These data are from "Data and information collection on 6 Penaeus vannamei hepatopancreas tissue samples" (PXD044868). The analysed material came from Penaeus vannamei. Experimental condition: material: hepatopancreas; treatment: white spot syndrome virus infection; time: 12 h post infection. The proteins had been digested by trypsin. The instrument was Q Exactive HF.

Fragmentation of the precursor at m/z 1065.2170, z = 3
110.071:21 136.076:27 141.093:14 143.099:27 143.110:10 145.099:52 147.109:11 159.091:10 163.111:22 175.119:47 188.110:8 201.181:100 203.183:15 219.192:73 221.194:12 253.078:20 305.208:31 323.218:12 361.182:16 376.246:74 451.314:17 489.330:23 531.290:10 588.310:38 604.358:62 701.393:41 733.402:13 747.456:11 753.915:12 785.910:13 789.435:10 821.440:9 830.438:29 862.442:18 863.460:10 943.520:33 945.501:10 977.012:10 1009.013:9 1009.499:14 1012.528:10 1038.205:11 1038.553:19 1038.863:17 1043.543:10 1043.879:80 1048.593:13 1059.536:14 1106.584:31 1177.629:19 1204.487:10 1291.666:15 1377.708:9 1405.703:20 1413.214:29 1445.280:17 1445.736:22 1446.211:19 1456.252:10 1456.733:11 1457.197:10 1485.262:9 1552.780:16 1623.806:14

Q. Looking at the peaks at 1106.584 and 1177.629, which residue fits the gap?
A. A residue mass of 71.037, that of alanine (A), matches the observed gap of 71.045.

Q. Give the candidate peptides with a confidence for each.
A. [iTRAQ8plex]-ALDEEM[Oxidation]K[iTRAQ8plex]EAFNNAYLELGGLGER (0.99)

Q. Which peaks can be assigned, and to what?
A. imm. Y = 136.08, y1 = 175.12, y3 = 361.18, b1 = 376.25, b2 = 489.33, y5 = 531.29, y6 = 588.31, b3 = 604.36, y7 = 701.39, b4 = 733.40, b8++ = 785.91, b9++ = 821.44, y8 = 830.44, b5 = 862.44, y9 = 943.52, b12++ = 1009.01, b6 = 1009.50, parent-CH4SO+++ = 1043.88, parent-NH3+++ = 1059.54, y10 = 1106.58, y11 = 1177.63, y12 = 1291.67, y13 = 1405.70, b21++ = 1445.74, y14 = 1552.78, y15 = 1623.81

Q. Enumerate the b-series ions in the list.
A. b1, b2, b3, b4, b5, b6, b8, b9, b12 and b21.

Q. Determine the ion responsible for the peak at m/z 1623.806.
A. You are looking at y15 at m/z 1623.806, which corresponds to the last 15 residues (AFNNAYLELGGLGER), charge 1+.